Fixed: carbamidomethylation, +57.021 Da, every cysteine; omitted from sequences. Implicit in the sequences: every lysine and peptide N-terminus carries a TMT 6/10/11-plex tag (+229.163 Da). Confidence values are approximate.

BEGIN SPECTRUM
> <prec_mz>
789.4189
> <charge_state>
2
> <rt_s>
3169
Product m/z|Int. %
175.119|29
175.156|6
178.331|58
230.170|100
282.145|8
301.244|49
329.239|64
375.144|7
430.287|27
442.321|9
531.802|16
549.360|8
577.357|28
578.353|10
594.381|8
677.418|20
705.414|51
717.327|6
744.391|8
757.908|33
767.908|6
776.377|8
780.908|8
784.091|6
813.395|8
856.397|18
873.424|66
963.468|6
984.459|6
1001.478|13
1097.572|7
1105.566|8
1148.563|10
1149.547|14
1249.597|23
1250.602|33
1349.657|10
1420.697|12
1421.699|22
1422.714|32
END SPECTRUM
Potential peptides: {"VTFQPPSSIGCR": "99%"}
Mods: only the fixed ones | Molecular formula: C66[13C]4H113N18[15N]O20S | Error: -0.1 ppm | Matched intensity: 67% | Bond coverage: 6 of 11 | From protein: Shootin-1 (SHTN1, A0MZ66) | Precursor neutral mass: 1576.823 Da
Fragment annotation:
- 175.119: y1+
- 776.377: y7+
- 873.424: y8+
- 1001.478: y9+
- 1148.563: y10+
- 1249.597: y11+
- 329.239: b1+
- 430.287: b2+
- 577.357: b3+
- 705.414: b4+
- 375.144: y3-NH3+
- 856.397: y8-NH3+
- 984.459: y9-NH3+
- 301.244: a1+
- 549.360: a3+
- 677.418: a4+
- 780.908: parent-NH3++
- 282.145: internal PPS
- 230.170: intact tag
- 1250.602: y11+ isotope

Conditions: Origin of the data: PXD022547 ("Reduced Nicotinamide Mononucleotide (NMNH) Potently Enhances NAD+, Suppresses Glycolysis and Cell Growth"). The biological source of the sample is Homo sapiens. Recorded for this sample: material: cultured cells. For digestion, trypsin was used. Tandem mass spectra were obtained on Orbitrap Fusion Lumos by means of HCD fragmentation.